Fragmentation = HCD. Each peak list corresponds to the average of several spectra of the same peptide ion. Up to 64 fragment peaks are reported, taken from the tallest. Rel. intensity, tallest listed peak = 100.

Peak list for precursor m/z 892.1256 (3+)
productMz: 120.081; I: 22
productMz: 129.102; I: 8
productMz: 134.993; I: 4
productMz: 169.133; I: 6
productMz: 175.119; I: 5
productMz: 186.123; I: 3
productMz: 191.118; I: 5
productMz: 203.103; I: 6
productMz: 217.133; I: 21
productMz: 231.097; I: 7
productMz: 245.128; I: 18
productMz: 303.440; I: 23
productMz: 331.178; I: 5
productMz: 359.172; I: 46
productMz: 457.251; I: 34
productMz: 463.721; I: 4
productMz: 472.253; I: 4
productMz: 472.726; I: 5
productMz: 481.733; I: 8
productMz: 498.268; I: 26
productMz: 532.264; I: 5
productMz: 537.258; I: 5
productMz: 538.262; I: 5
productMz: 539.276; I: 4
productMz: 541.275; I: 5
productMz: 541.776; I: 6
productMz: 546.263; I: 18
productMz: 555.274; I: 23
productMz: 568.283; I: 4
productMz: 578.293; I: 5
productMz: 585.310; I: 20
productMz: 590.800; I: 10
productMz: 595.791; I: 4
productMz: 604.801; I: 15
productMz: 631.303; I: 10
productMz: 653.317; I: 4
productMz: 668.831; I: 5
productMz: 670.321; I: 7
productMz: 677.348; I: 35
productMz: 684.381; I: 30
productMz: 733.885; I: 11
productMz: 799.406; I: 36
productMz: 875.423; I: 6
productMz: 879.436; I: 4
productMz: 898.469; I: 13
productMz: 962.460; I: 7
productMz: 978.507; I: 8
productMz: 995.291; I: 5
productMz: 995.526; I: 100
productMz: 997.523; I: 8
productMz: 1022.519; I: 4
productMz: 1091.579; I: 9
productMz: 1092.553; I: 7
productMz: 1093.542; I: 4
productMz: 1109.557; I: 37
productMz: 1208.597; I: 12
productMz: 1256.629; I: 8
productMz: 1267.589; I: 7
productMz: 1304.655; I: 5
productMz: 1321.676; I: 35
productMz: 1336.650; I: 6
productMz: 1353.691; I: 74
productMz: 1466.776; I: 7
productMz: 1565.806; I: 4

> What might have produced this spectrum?
TEGKQSPFSFVLPFNP(me2)ADVQPNAR
Certainty: 0.99

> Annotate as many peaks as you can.
m/z 120.08: immonium F
m/z 175.12: y1
m/z 186.12: int. GK
m/z 203.10: a2
m/z 217.13: int. PF-CO
m/z 231.10: b2
m/z 245.13: int. PF
m/z 359.17: int. PFN
m/z 457.25: y4
m/z 472.25: int. LPFN
m/z 472.73: b9-H2O²⁺
m/z 481.73: b9²⁺
m/z 498.27: y9²⁺
m/z 539.28: int. P(me2)ADVQ
m/z 546.26: b10-H2O²⁺
m/z 555.27: b10²⁺
m/z 568.28: y5-NH3
m/z 578.29: int. PFSFV
m/z 585.31: y5
m/z 595.79: b11-H2O²⁺
m/z 604.80: b11²⁺
m/z 631.30: b6
m/z 668.83: y12-NH3²⁺
m/z 670.32: int. PFNP(me2)AD
m/z 677.35: y12²⁺
m/z 684.38: y6
m/z 733.89: y13²⁺
m/z 799.41: y7
m/z 875.42: b8
m/z 962.46: b9
m/z 978.51: y9-NH3
m/z 995.53: y9
m/z 1092.55: y10-NH3
m/z 1093.54: y10-NH3 M+1
m/z 1208.60: b11
m/z 1256.63: y11
m/z 1304.66: b12-NH3
m/z 1321.68: b12
m/z 1336.65: y12-NH3
m/z 1353.69: y12
m/z 1466.78: y13
m/z 1565.81: b14

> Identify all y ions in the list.
y1, y4, y5, y6, y7, y9, y11, y12 and y13.

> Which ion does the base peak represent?
At m/z 995.526 the ion is y9, which denotes the last 9 residues (PADVQPNAR), charge 1+.

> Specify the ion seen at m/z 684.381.
m/z 684.381 is identified as y6, representing the last 6 residues (VQPNAR), charge 1+.

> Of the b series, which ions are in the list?
b2, b6, b8, b9, b10, b11, b12 and b14.